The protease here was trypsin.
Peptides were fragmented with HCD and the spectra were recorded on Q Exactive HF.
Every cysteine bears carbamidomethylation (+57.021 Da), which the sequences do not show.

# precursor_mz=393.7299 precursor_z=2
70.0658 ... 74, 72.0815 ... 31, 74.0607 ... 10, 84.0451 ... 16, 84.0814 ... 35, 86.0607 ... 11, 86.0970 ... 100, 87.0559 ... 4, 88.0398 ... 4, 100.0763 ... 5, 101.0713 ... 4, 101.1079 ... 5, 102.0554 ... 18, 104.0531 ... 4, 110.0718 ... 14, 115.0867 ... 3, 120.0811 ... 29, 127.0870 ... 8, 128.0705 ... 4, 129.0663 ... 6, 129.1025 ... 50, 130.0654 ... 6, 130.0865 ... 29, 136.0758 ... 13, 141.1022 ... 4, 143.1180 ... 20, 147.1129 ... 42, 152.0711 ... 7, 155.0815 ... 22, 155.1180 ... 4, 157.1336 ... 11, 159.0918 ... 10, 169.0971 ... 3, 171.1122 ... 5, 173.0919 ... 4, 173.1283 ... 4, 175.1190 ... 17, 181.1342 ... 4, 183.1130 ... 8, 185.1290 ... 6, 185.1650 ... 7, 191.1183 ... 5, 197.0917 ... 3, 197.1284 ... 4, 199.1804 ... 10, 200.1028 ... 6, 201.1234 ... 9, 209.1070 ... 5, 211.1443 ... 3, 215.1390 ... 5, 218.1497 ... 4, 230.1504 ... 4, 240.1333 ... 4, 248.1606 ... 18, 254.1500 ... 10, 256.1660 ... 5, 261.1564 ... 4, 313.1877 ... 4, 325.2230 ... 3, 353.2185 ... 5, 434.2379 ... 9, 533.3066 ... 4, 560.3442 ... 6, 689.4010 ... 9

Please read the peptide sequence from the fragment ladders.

Neutral precursor mass: 785.445 Da, from m/z 393.7299 at charge 2+.

y series from the C-terminal end, starting value H2O + H+ (19.018):
y1 147.1129: +128.0951 = K
y2 248.1606: +101.0477 = T
y3 434.2379: +186.0773 = W
y4 533.3066: +99.0687 = V
y ion 689.4010: +156.0944 = tentatively R, or G + V, order unknown
Remaining mass between the last y ion and MH+: 97.05 = P

The b ions, taken from the N-terminus, build up from a proton (1.007):
b2 155.0815: +154.0742 = tentatively G + P, order unknown
b3 254.1500: +99.0685 = V
b4 353.2185: +99.0685 = V
End of the b ladder to MH+ - H2O: 415.22 = a gap, left open

b 155.0815 plus y 689.4010 differs from the neutral mass plus two protons by 57.02 = G

This spectrum was matched to PGVVWTK, which has a computed mass of 785.444 Da.

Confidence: 99%
Explained peaks:
70.0658,Imm-P
129.1025,y1-H2O
147.1129,y1
84.0814,Imm-K-NH3
72.0815,Imm-V
130.0865,y1-NH3
155.0815,b2
248.1606,y2
254.1500,b3
74.0607,Imm-T
159.0918,Imm-W
689.4010,y6
434.2379,y3
127.0870,a2
256.1660,internal GVV
353.2185,b4
101.1079,Imm-K
230.1504,y2-H2O
533.3066,y4
325.2230,a4